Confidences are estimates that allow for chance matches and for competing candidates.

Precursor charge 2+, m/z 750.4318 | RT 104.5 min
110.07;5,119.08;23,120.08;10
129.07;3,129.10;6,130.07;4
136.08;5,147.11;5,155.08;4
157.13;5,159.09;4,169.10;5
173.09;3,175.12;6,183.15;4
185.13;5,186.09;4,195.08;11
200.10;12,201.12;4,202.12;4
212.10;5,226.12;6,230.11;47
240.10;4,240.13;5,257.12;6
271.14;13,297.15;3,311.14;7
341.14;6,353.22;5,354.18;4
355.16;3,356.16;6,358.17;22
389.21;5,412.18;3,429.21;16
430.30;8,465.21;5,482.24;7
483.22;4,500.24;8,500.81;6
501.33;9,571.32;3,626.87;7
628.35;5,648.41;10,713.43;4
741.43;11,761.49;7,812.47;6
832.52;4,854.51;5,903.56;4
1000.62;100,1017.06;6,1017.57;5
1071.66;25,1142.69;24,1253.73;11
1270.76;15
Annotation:
147.11  y1
430.30  y4
501.33  y5
648.41  y6
761.49  y7
832.52  y8
903.56  y9
1000.62  y10
500.81  y10^2
1071.66  y11
1142.69  y12
1270.76  y13
230.11  b2
358.17  b3
429.21  b4
129.10  y1-H2O
1253.73  y13-NH3
212.10  b2-H2O
341.14  b3-NH3
412.18  b4-NH3
482.24  b5-H2O
483.22  b5-NH3
202.12  a2
741.43  p-H2O^2
129.07  internal-AG
157.13  internal-AL-CO
169.10  internal-AP
185.13  internal-AL
200.10  internal-QA
240.13  internal-AAP
257.12  internal-QQ
271.14  internal-QAA
353.22  internal-PAAL
571.32  internal-PAALFA
120.08  immonium F
Proposed sequence: TQQAAPAALFAGLLK
Confidence: 0.99
Modified residues: none
Mass error: -1.1 ppm
Share of listed intensity explained: 72%
Bonds covered: 11 of 14
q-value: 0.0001
Order not fixed by the main ion series: T1-Q2, G12-L14

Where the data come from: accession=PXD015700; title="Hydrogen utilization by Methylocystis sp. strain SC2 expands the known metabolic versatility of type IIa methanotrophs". Sample organism: Methylocystis hydrogenophila. Sample conditions: strain: SC2; material: cells. The protease here was trypsin. The experiment used Q Exactive as its mass spectrometer.